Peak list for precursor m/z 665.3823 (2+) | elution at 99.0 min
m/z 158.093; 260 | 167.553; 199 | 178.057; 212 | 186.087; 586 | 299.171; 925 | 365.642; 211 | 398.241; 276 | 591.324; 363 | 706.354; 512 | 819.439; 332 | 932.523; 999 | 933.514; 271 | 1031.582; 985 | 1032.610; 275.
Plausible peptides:
#1 NAIVLIDATPFR, almost certain, 99%
Modified residues: none
Elemental formula: C61H100N16O17
Precursor error: +3.6 ppm
Share of listed intensity explained: 82%
Protein match: 40S ribosomal protein S8 (BV898_16561, A0A9X6RLE2)
Taxon: Hypsibius exemplaris
Order taken from the database: N1-A2, A8-R12
Peak labels: y(5) (591.324) | y(6) (706.354) | y(7) (819.439) | y(8) (932.523) | y(9) (1031.582) | b(2) (186.087) | b(3) (299.171) | b(4) (398.241) | a(2) (158.093)

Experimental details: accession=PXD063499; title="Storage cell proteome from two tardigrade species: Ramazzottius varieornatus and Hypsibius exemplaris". Species in the dataset: Ramazzottius varieornatus and Hypsibius exemplaris. Two tardigrade species with different desiccation tolerance were compared by proteomics of their isolated storage cells, aiming to identify protein differences that could explain the tolerance disparity. Storage cells were isolated from starved adult animals of each species. Sample conditions: material: storage cells; treatment: starved 48 h. Peptides were produced with trypsin as the protease. The instrument was Orbitrap Exploris 480, and the fragmentation method was HCD.